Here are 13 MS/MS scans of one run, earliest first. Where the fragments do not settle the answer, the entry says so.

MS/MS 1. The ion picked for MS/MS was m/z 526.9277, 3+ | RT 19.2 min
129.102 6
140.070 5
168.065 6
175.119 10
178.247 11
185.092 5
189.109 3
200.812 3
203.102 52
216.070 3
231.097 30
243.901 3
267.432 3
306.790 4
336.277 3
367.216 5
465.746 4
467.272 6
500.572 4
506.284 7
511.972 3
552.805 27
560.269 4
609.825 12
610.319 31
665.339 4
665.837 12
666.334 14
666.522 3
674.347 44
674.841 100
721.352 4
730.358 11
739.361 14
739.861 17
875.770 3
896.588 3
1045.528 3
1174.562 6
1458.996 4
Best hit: TEEN[Deamidated]GNSLARPPHR
Probability: 0.98
Chemical formula: C64H103N23O24; Mass error: +4.2 ppm; Intensity explained: 68%; Bond coverage: 8 of 13
Assignments: 175.12 [y1], 203.10 [a2], 231.10 [b2], 367.22 [y6²⁺], 467.27 [y8²⁺], 506.28 [y4], 552.81 [y10²⁺], 610.32 [y11²⁺], 665.84 [y12-H2O²⁺], 666.33 [y12-H2O²⁺+i], 674.84 [y12²⁺], 730.36 [y13-H2O²⁺], 739.36 [y13²⁺], 739.86 [y13²⁺+i]

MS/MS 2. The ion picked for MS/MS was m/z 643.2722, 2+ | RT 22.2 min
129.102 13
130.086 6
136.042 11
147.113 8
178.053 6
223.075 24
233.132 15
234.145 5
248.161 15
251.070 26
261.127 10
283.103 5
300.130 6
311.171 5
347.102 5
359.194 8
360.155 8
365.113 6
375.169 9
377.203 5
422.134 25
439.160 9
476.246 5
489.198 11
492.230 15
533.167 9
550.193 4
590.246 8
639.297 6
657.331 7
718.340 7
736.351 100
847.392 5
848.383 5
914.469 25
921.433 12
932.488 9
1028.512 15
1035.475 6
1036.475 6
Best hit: M[Dioxidation]SNGQPFDETK
Probability: 0.90
Chemical formula: C52H80N14O22S; Mass error: +0.5 ppm; Intensity explained: 73%; Bond coverage: 9 of 10
Assignments: 129.10 [y1-H2O], 130.09 [y1-NH3], 136.04 [a1], 147.11 [y1], 223.08 [a2], 248.16 [y2], 251.07 [b2], 300.13 [int(NGQ)], 347.10 [b3-H2O], 359.19 [y3-H2O], 360.16 [int(PFD)], 365.11 [b3], 377.20 [y3], 422.13 [b4], 489.20 [int(PFDE)], 492.23 [y4], 533.17 [b5-NH3], 550.19 [b5], 590.25 [int(PFDET)], 639.30 [y5], 718.34 [y6-H2O], 736.35 [y6], 847.39 [y7-NH3], 921.43 [y8], 1035.48 [y9], 1036.48 [y9+i]

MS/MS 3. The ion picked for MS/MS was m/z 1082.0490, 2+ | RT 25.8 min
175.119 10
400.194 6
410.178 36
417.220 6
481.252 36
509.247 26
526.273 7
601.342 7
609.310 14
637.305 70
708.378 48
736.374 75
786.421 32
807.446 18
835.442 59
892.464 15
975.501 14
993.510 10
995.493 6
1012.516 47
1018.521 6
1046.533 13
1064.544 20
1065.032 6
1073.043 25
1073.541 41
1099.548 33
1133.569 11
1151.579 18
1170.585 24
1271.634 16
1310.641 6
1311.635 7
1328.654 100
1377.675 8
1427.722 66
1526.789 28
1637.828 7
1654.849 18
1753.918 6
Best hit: AGSH[Carbamidomethyl]VQVVGTASPEGGAALNQR
Probability: 0.60
Other possibilities: [Carbamidomethyl]-AGSHVQVVGTASPEGGAALNQR 0.10; other 0.30
Assignments, taking the likeliest candidate: 175.12 [y1], 400.19 [y3-NH3], 410.18 [b4], 417.22 [y3], 481.25 [a5], 509.25 [b5], 601.34 [y5], 609.31 [a6], 637.31 [b6], 708.38 [a7], 736.37 [b7], 786.42 [y8], 807.45 [a8], 835.44 [b8], 892.46 [b9], 975.50 [b10-H2O], 993.51 [b10], 995.49 [y10-NH3], 1012.52 [y10], 1046.53 [y21²⁺], 1064.54 [b11], 1073.04 [precursor-H2O²⁺], 1073.54 [precursor-NH3²⁺], 1099.55 [y11], 1133.57 [b12-H2O], 1151.58 [b12], 1170.59 [y12], 1271.63 [y13], 1310.64 [y14-H2O], 1311.64 [y14-NH3], 1328.65 [y14], 1377.68 [b14], 1427.72 [y15], 1526.79 [y16], 1637.83 [y17-NH3], 1654.85 [y17], 1753.92 [y18]

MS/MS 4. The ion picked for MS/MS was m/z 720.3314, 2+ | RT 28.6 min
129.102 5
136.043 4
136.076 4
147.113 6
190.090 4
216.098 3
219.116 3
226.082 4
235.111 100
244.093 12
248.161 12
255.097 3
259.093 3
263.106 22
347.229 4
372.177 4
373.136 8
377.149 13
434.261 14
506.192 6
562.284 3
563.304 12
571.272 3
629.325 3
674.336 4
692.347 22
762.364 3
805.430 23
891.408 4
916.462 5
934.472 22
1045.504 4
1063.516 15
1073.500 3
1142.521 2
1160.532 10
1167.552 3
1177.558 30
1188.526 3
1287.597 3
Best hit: M[Dioxidation]VNEELEESVTK
Probability: 0.80
Other possibilities: other 0.20
Assignments: 129.10 [y1-H2O], 136.04 [a1], 147.11 [y1], 216.10 [int(NE-CO)], 226.08 [int(NE-H2O)], 235.11 [a2], 244.09 [int(NE)], 248.16 [y2], 259.09 [int(EE)], 263.11 [b2], 347.23 [y3], 372.18 [int(EEL)], 373.14 [int(NEE)], 377.15 [b3], 434.26 [y4], 506.19 [b4], 563.30 [y5], 674.34 [y6-H2O], 692.35 [y6], 805.43 [y7], 916.46 [y8-H2O], 934.47 [y8], 1045.50 [y9-H2O], 1063.52 [y9], 1160.53 [y10-NH3], 1177.56 [y10]

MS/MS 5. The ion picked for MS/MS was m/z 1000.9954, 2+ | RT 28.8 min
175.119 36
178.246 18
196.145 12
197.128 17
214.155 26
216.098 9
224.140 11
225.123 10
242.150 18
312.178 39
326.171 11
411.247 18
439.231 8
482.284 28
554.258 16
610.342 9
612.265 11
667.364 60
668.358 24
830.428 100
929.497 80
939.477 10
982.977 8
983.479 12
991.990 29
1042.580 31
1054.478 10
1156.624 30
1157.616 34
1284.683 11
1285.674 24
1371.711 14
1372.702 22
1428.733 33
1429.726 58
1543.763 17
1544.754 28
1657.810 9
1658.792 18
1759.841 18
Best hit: QLTNDGSQ[Deamidated]NIVYGQAVHR
Probability: 0.60
Other possibilities: QLTNDGSQN[Deamidated]IVYGQAVHR 0.25; other 0.15
Source protein: S9 family peptidase (CTM59_08035, A0A2M8TJH4); Residues: 175-192; Protein's organism: Prevotella intermedia
Assignments, taking the likeliest candidate: 175.12 [y1], 214.16 [a2], 216.10 [int(TN)], 224.14 [b2-H2O], 225.12 [b2-NH3], 242.15 [b2], 312.18 [y2], 326.17 [b3-NH3], 411.25 [y3], 439.23 [b4-H2O], 482.28 [y4], 554.26 [b5-H2O], 610.34 [y5], 612.27 [b6-NH3], 667.36 [y6], 830.43 [y7], 929.50 [y8], 991.99 [precursor-H2O²⁺], 1042.58 [y9], 1054.48 [b10-H2O], 1156.62 [y10], 1285.67 [y11], 1372.70 [y12], 1429.73 [y13], 1544.75 [y14], 1658.79 [y15], 1759.84 [y16]

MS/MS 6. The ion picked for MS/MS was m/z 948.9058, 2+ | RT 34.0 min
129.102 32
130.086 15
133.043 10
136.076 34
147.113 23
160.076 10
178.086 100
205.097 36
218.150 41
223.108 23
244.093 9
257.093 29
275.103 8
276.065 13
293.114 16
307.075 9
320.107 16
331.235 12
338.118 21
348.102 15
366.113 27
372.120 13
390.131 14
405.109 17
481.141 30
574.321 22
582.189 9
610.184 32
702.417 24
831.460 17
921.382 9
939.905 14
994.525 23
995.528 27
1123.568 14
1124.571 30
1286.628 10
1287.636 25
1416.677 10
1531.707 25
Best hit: [Carbamyl]-YC[Carbamidomethyl]DEYEYEKNEIAK
Probability: 0.75
Other possibilities: other 0.25
Assignments: 129.10 [y1-H2O], 130.09 [y1-NH3], 133.04 [immonium C(cam)], 136.08 [immonium Y], 147.11 [y1], 218.15 [y2], 331.24 [y3], 405.11 [int(C[Carbamidomethyl]DE)], 574.32 [y5], 702.42 [y6], 831.46 [y7], 939.91 [precursor-H2O²⁺], 994.53 [y8], 995.53 [y8+i], 1123.57 [y9], 1286.63 [y10]

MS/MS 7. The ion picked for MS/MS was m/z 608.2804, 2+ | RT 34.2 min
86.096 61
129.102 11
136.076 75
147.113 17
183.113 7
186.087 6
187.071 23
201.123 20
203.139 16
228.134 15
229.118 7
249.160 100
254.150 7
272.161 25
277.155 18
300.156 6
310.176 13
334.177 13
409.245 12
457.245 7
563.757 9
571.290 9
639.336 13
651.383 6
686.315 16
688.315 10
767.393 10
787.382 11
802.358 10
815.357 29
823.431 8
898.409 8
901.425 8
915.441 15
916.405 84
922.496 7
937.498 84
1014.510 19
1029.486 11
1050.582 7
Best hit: AN[Deamidated]LTEDNFYK
Probability: 0.98
Chemical formula: C54H78N12O20; Mass error: +0.6 ppm; Intensity explained: 51%; Bond coverage: 8 of 9
Assignments: 86.10 [immonium L/I], 129.10 [y1-H2O], 136.08 [immonium Y], 147.11 [y1], 187.07 [b2], 201.12 [int(N[Deamidated]L-CO)], 229.12 [int(N[Deamidated]L)], 272.16 [a3], 300.16 [b3], 310.18 [y2], 457.25 [y3], 563.76 [y9-H2O²⁺], 571.29 [y4], 686.32 [y5], 815.36 [y6], 916.41 [y7], 1029.49 [y8]

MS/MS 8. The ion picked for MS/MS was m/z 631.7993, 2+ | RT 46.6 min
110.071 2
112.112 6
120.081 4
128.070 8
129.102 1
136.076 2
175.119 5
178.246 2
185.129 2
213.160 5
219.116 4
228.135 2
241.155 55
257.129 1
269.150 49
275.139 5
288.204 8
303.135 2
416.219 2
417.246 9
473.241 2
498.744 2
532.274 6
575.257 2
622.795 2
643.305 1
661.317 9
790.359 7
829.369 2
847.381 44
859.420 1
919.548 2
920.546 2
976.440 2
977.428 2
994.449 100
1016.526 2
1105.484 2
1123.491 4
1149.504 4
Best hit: [Delta:H(2)C(2)]-IEFGEEDELR
Probability: 0.75
Other possibilities: other 0.25
Assignments: 112.11 [a1], 120.08 [immonium F], 175.12 [y1], 241.16 [a2], 269.15 [b2], 288.20 [y2], 416.22 [b3], 417.25 [y3], 473.24 [b4], 532.27 [y4], 622.80 [precursor-H2O²⁺], 643.31 [y5-H2O], 661.32 [y5], 790.36 [y6], 829.37 [y7-H2O], 847.38 [y7], 976.44 [y8-H2O], 977.43 [y8-NH3], 994.45 [y8], 1105.48 [y9-H2O], 1123.49 [y9]

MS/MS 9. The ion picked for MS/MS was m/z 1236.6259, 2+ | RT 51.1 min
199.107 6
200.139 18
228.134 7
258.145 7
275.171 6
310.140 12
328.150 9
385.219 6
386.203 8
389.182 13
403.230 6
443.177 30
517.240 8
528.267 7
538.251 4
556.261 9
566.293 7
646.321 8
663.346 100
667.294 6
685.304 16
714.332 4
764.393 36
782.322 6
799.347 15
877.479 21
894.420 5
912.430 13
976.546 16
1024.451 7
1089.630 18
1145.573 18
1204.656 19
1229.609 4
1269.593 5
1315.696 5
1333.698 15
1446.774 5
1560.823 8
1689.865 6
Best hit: NIPTEDLENLEN[Deamidated]LVLTPYQQK
Probability: 0.99
Chemical formula: C109H174N26O39; Mass error: -2.4 ppm; Intensity explained: 86%; Bond coverage: 14 of 20
Assignments: 199.11 [int(PT)], 200.14 [a2], 228.13 [b2], 258.15 [y2-NH3], 275.17 [y2], 310.14 [int(PTE-H2O)], 328.15 [int(PTE)], 385.22 [y3-H2O], 386.20 [y3-NH3], 389.18 [int(PYQ)], 403.23 [y3], 443.18 [int(PTED)], 517.24 [int(PYQQ)], 538.25 [b5-NH3], 556.26 [int(PTEDL)], 566.29 [y4], 646.32 [y5-NH3], 663.35 [y5], 685.30 [int(PTEDLE)], 764.39 [y6], 877.48 [y7], 894.42 [b8-H2O], 912.43 [b8], 976.55 [y8], 1089.63 [y9], 1204.66 [y10], 1315.70 [y11-H2O], 1333.70 [y11], 1446.77 [y12], 1560.82 [y13], 1689.87 [y14]

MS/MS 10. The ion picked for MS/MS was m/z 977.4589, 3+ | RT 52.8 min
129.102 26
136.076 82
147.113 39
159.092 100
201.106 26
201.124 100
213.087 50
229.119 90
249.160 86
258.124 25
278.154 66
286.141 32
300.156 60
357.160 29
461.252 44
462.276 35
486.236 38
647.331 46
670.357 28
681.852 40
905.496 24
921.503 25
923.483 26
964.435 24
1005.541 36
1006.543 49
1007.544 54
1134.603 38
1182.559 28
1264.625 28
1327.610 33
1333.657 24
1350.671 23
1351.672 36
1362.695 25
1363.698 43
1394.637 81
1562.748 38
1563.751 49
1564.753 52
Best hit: IYN[Deamidated]GLIELSC[Carbamidomethyl]EKDPDSGDYLWGWAK
Probability: 0.75
Other possibilities: other 0.25
Assignments: 129.10 [y1-H2O], 136.08 [immonium Y], 147.11 [y1], 159.09 [immonium W], 201.12 [y2-NH3], 249.16 [a2], 286.14 [int(N[Deamidated]GL)], 461.25 [y4], 647.33 [y5], 923.48 [y7], 1182.56 [y10], 1327.61 [y23²⁺], 1394.64 [y12]

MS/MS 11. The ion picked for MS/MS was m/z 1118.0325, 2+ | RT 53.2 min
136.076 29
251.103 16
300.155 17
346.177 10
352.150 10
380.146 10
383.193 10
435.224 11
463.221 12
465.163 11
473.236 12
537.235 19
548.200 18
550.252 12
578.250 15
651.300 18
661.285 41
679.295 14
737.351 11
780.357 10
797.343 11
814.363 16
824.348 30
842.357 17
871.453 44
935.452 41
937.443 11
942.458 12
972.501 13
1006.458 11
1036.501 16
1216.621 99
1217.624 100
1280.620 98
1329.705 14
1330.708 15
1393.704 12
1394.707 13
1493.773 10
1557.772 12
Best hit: TN[Deamidated]YEGLYIPFTPTSIM[Oxidation]DGAK
Probability: 0.90
Chemical formula: C101H151N21O34S; Mass error: +2.3 ppm; Intensity explained: 84%; Bond coverage: 8 of 19
Assignments: 136.08 [immonium Y], 300.16 [int(EGL)], 346.18 [int(PFT)], 352.15 [a3], 380.15 [b3], 463.22 [int(YEGL)], 465.16 [int(N[Deamidated]YEG)], 473.24 [y5-CH4SO], 537.24 [y5], 548.20 [b5-H2O], 651.30 [a6], 661.29 [b6-H2O], 679.30 [b6], 737.35 [y7], 814.36 [a7], 824.35 [b7-H2O], 842.36 [b7], 871.45 [y9-CH4SO], 935.45 [y9], 972.50 [y10-CH4SO], 1036.50 [y10], 1216.62 [y12-CH4SO], 1217.62 [y12-CH4SO+i], 1280.62 [y12], 1329.71 [y13-CH4SO], 1330.71 [y13-CH4SO+i], 1393.70 [y13], 1394.71 [y13+i]

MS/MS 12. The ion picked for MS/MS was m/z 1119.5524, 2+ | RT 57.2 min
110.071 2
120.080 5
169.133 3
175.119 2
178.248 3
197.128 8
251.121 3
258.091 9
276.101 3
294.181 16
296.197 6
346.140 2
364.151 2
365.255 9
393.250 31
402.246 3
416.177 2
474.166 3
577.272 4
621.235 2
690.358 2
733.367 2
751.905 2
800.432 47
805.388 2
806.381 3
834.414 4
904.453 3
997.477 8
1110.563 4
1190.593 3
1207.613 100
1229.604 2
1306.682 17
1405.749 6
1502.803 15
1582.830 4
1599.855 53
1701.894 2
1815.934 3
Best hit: GSMFN[Deamidated]TPPVVPIYTAMENLR
Probability: 0.85
Other possibilities: other 0.15
Chemical formula: C100H156N24O30S2; Mass error: +1.9 ppm; Intensity explained: 90%; Bond coverage: 13 of 19; Source protein: Phosphoserine aminotransferase (serC, A0A2D3L5L3); Residues: 227-246; Protein's organism: Prevotella intermedia
Assignments: 120.08 [immonium F], 169.13 [int(PV-CO)], 175.12 [y1], 197.13 [int(PV)], 258.09 [b3-H2O], 276.10 [b3], 294.18 [int(PPV)], 296.20 [int(PVV)], 346.14 [int(FN[Deamidated]T-H2O)], 364.15 [int(FN[Deamidated]T)], 393.25 [int(PPVV)], 402.25 [y3], 621.24 [b6-H2O], 733.37 [y6], 751.91 [y13²⁺], 800.43 [y14²⁺], 834.41 [y7], 997.48 [y8], 1110.56 [y9], 1190.59 [y10-NH3], 1207.61 [y10], 1306.68 [y11], 1405.75 [y12], 1502.80 [y13], 1582.83 [y14-NH3], 1599.86 [y14], 1815.93 [y16]

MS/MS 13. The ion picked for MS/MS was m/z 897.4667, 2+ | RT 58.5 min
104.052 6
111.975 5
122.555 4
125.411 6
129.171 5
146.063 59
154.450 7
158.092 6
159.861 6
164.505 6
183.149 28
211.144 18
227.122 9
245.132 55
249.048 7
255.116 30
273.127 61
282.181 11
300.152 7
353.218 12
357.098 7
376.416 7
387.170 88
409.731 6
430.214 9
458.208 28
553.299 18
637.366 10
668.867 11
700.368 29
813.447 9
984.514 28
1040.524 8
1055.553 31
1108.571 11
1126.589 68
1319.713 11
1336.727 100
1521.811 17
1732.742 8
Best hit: [Acetyl]-MVNAPIAAGNLFTGTFK
Probability: 0.80
Other possibilities: other 0.20
Assignments: 104.05 [immonium M], 146.06 [a1], 183.15 [int(PI-CO)], 211.14 [int(PI)], 245.13 [a2], 255.12 [b2-H2O], 273.13 [b2], 282.18 [int(API)], 353.22 [int(APIA)], 387.17 [b3], 430.21 [a4], 458.21 [b4], 553.30 [y5], 668.87 [y13²⁺], 700.37 [y6], 813.45 [y7], 984.51 [y9], 1055.55 [y10], 1108.57 [y11-H2O], 1126.59 [y11], 1319.71 [y13-NH3], 1336.73 [y13], 1521.81 [y15]

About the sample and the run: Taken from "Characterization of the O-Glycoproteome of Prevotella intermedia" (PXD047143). Sample: Prevotella intermedia ATCC 25611 = DSM 20706. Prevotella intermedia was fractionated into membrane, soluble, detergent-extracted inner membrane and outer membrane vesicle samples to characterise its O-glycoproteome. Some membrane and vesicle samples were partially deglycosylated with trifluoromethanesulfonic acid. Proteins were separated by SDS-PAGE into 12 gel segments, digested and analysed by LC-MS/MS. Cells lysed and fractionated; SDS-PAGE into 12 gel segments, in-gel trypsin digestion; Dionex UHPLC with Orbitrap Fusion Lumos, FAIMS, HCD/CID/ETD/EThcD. Digested with trypsin. Mass spectrometer: Orbitrap Fusion Lumos.